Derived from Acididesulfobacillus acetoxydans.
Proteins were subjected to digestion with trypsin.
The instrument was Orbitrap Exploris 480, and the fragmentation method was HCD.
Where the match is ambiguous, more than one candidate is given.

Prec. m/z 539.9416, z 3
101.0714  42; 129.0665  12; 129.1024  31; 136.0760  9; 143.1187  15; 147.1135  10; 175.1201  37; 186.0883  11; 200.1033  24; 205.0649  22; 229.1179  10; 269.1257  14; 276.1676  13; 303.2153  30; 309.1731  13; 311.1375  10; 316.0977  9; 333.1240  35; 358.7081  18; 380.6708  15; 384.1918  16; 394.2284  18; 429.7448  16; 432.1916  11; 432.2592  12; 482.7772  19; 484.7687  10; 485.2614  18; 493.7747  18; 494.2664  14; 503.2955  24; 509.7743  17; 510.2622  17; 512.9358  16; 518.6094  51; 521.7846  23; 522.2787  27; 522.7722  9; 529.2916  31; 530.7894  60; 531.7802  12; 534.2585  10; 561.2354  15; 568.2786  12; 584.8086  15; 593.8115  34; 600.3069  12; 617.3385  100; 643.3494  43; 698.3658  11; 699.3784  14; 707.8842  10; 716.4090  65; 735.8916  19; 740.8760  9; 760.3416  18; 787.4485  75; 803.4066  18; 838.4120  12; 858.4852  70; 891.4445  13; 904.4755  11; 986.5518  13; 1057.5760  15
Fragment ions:
m/z 617.3385: y(5)
m/z 787.4485: y(7)
m/z 858.4852: y(8)
m/z 716.4090: y(6)
m/z 518.6094: prec-CH4SO³⁺
m/z 643.3494: y(12)²⁺
m/z 101.0714: Q immonium
m/z 175.1201: y(1)
m/z 333.1240: b(3)
m/z 593.8115: y(11)²⁺
m/z 529.2916: y(10)²⁺
m/z 303.2153: y(2)
m/z 503.2955: y(4)
m/z 200.1033: internal AQ
m/z 205.0649: b(2)
m/z 735.8916: y(14)²⁺
m/z 493.7747: y(9)²⁺
m/z 358.7081: y(6)²⁺
m/z 485.2614: y(9)-NH3²⁺
m/z 394.2284: y(7)²⁺
m/z 429.7448: y(8)²⁺
m/z 1057.5760: y(10)
m/z 584.8086: y(11)-H2O²⁺
m/z 561.2354: b(5)
m/z 699.3784: y(6)-NH3
m/z 269.1257: b(3)-CH4SO
m/z 986.5518: y(9)
m/z 309.1731: y(5)²⁺
m/z 432.2592: y(3)
m/z 568.2786: b(6)-CH4SO
m/z 838.4120: b(9)-CH4SO
m/z 600.3069: y(5)-NH3
m/z 186.0883: internal GQ
m/z 432.1916: b(4)
m/z 698.3658: y(13)-H2O²⁺
m/z 229.1179: internal VE
m/z 484.7687: y(9)-H2O²⁺
m/z 316.0977: b(3)-NH3
Ranked matches:
1) M(+15.99)GQVEAQAAVNAEKR	99%
Mods: oxidation on M1
Intensity explained: 70%
Cleavages seen: 14 of 14
From protein: ATP-dependent protease ATPase subunit HslU (hslU, A0A8S0XZS8)
Position in protein: 116-130
Measured neutral mass: 1616.803 Da